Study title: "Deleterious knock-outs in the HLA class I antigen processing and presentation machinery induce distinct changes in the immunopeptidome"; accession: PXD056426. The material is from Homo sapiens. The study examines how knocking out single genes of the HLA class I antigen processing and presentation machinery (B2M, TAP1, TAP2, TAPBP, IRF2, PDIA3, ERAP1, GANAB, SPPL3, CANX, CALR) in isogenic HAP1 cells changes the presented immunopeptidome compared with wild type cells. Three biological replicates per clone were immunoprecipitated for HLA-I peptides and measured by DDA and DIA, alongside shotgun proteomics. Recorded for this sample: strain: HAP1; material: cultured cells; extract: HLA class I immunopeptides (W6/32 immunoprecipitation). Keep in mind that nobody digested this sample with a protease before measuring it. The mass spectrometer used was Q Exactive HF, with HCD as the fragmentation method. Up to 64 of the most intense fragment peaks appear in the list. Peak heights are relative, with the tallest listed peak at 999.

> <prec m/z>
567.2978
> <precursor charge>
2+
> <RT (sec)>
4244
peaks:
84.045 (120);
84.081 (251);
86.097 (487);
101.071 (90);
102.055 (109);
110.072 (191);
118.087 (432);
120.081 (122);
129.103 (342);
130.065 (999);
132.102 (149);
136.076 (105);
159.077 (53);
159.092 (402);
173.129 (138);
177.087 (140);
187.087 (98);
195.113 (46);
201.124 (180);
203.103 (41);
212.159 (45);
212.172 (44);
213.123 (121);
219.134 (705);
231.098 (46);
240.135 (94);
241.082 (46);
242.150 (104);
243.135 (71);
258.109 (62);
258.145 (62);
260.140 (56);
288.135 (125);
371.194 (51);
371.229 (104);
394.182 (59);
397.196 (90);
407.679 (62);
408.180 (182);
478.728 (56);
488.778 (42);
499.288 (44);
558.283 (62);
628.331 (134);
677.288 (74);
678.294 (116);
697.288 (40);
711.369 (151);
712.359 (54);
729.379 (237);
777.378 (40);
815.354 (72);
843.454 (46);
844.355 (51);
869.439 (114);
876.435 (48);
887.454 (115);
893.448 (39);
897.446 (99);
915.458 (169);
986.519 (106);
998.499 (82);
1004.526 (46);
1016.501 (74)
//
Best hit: KEIQETWTV - 99%
Mods: none
Formula: C51H80N12O17
Mass error: +4.1 ppm
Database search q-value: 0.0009
From protein: Treslin (TICRR, Q7Z2Z1)
Protein positions: 314-322
Protein's organism: Homo sapiens
Order not fixed by the main ion series: K1-E2
Interpreted peaks:
imm(E-H2O): 84.045
imm(K-NH3): 84.081
imm(L/I): 86.097
imm(Q): 101.071
imm(E): 102.055
y1: 118.087
imm(W): 159.092
y2-H2O: 201.124
int(ET-CO): 203.103
y2: 219.134
int(ET): 231.098
b2-H2O: 240.135
int(IQ): 242.150
int(EI): 243.135
int(QE): 258.109
b2: 258.145
int(TW-CO): 260.140
int(TW): 288.135
int(EIQ): 371.194
b3: 371.229
b4: 499.288
b5: 628.331
b6-H2O: 711.369
b6: 729.379
b7-H2O: 897.446
b7: 915.458
b8-H2O: 998.499
b8: 1016.501